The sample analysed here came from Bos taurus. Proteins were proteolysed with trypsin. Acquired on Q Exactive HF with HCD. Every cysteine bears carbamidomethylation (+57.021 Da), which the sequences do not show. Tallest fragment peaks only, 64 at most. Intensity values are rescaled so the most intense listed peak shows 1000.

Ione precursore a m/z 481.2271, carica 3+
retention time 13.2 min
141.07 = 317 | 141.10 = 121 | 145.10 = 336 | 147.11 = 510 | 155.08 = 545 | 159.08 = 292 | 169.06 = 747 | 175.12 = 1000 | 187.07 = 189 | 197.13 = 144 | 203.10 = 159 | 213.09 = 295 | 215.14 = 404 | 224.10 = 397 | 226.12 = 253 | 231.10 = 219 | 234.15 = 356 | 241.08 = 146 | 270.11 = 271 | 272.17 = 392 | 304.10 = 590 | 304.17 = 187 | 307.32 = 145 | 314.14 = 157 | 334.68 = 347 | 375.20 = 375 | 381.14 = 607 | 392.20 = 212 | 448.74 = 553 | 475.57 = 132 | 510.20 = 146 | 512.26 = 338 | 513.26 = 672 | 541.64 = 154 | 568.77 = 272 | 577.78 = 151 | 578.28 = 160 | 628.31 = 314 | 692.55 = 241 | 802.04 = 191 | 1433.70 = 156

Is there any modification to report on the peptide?
No modifications to list.

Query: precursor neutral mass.
Mass (neutral) 1440.659 Da, computed as (m/z − 1.00728) × 3.

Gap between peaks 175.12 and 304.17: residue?
The observed gap, 129.05, agrees with the residue mass of glutamate (E), 129.04.

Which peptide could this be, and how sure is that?
EGTEEIDRHAER (very strong, 99%)

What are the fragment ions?
y1 (175.12), y2 (304.17), y3 (375.20), y4 (512.26), y5++ (334.68), y6++ (392.20), y7++ (448.74), y8++ (513.26), y9++ (577.78), y10++ (628.31), b2 (187.07), y9-H2O++ (568.77), b2-H2O (169.06), b3-H2O (270.11), a2 (159.08), internal TE-CO (203.10), internal TE-H2O (213.09), internal TE (231.10), y9++ isotope (578.28)

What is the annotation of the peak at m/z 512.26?
The peak at m/z 512.26 is y4: the last 4 residues (HAER), charge 1+.